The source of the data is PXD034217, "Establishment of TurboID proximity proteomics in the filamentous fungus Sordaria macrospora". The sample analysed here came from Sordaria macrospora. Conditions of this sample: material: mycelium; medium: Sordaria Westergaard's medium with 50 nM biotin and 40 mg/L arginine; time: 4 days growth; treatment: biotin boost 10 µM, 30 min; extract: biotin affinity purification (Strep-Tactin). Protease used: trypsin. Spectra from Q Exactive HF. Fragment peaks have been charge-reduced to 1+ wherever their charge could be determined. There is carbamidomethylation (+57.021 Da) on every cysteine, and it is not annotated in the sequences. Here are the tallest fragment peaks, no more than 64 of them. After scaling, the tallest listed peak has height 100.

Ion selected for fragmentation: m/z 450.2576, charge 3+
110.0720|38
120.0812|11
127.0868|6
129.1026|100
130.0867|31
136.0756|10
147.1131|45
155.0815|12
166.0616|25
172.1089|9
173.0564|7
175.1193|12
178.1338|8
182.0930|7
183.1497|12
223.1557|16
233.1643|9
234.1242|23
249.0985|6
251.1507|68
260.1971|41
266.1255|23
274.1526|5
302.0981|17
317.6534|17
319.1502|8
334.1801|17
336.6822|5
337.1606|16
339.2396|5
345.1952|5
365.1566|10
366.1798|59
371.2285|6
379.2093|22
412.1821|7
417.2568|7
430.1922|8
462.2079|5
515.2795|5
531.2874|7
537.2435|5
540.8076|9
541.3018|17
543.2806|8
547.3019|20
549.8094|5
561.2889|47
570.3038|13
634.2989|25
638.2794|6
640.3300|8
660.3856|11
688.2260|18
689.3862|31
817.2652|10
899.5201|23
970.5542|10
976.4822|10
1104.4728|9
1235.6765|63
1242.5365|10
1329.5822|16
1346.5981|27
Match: LHQAPIKGDEIK [0.99]
Mass error: -0.1 ppm
Matched intensity: 62%
Bond coverage: 9 of 11
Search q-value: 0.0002
Protein: Methyltransferase (SMACR_01942, A0A8S8ZGM6)
Taxon: Sordaria macrospora
Stretches of unproven order: G8-E10
Peak annotations:
- Imm-H, 110.0720
- y1-H2O, 129.1026
- y1-NH3, 130.0867
- y1, 147.1131
- internal GD, 173.0564
- a2, 223.1557
- b2, 251.1507
- y2, 260.1971
- internal HQ, 266.1255
- b5 2+, 274.1526
- internal GDE, 302.0981
- y6-NH3 2+, 336.6822
- internal HQA, 337.1606
- internal PIK, 339.2396
- y6 2+, 345.1952
- y3-H2O, 371.2285
- b3, 379.2093
- internal KGDE, 430.1922
- y10-H2O 2+, 540.8076
- y10-NH3 2+, 541.3018
- y5-H2O, 543.2806
- b5, 547.3019
- y10 2+, 549.8094
- y5, 561.2889
- internal PIKGDE, 640.3300
- b6, 660.3856
- y6, 689.3862
- y8, 899.5201
- y9, 970.5542
- y11, 1235.6765